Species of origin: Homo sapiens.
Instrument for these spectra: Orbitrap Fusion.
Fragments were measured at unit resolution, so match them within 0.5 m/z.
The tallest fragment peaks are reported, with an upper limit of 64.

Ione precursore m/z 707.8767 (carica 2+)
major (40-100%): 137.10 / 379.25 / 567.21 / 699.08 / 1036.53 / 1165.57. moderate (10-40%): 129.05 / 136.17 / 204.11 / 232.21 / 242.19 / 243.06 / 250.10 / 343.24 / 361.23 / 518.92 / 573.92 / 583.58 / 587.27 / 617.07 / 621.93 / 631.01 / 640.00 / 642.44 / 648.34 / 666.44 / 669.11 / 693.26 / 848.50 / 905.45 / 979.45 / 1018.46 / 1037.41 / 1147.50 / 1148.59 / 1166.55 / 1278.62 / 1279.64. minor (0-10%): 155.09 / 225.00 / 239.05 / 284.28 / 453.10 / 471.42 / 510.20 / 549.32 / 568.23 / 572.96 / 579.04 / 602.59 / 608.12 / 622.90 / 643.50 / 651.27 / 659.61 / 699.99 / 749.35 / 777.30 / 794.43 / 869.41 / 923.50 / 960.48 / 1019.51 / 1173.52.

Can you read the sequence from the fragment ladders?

A neutral mass of 1413.739 Da follows from the precursor at m/z 707.8767 with charge 2+.

Stepping through the y ions from the C-terminus, beginning from water plus a proton (19.018):
y? 155.09: +136.07 = a gap that this step does not resolve
y? 242.19: +87.10 = S
y? 510.20: +268.01 = maybe H + M; order not shown
y? 567.21: +57.01 = G
y? 666.44: +99.23 = V
y? 794.43: +127.99 = K/Q
y? 979.45: +185.02 = maybe A + N, or G + K/Q; order not shown
y? 1036.53: +57.08 = G
y? 1165.57: +129.04 = E
y? 1278.62: +113.05 = L/I
The gap from the last y ion to the whole peptide (MH+) is 136.13, which corresponds to a gap that this step does not resolve

b series, reading in from the N-terminus, initial value a proton (1.007):
b? 250.10: +249.09 = a gap that this step does not resolve
b? 749.35: +499.25 = a gap that this step does not resolve
b? 848.50: +99.15 = V
b? 1173.52: +325.02 = a gap that this step does not resolve
From the final b ion to the whole peptide (MH+ minus water): 223.22 = a gap that this step does not resolve

Partial sequence: [gap 136.13]LEG[gap 185.02](K/Q)VG[gap 268.01]S[gap 136.07]. L stands for leucine or isoleucine, which have the same mass.

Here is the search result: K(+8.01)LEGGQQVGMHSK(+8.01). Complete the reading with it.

Gap 136.13 -> K(+8.01) (136.109)
Gap 185.02 -> GQ (185.080)
Gap 268.01 -> MH (268.099)
Gap 136.07 -> K(+8.01) (136.109)
Peptide mass: 1413.737 Da (calculated).

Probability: 0.99
Interpreted peaks:
| m/z | ion |
|---|---|
| 137.10 | y1-H2O |
| 155.09 | y1 |
| 232.21 | b2-H2O |
| 242.19 | y2 |
| 250.10 | b2 |
| 361.23 | b3-H2O or y3-H2O |
| 379.25 | y3 or b3 |
| 510.20 | y4 |
| 518.92 | y10++ or b10++ |
| 549.32 | y5-H2O |
| 567.21 | y5 |
| 568.23 | y5 M+1 |
| 583.58 | y11++ |
| 587.27 | b11++ |
| 631.01 | b12++ or y12-H2O++ |
| 640.00 | y12++ |
| 648.34 | y6-H2O |
| 666.44 | y6 |
| 699.08 | precursor-H2O++ |
| 749.35 | b7 |
| 794.43 | y7 |
| 848.50 | b8 |
| 905.45 | b9 or y8-NH3 |
| 979.45 | y9 |
| 1018.46 | b10-H2O or y10-H2O |
| 1036.53 | y10 |
| 1037.41 | y10 M+1 |
| 1165.57 | y11 |
| 1166.55 | y11 M+1 |
| 1173.52 | b11 |
| 1278.62 | y12 |
| 1279.64 | y12 M+1 |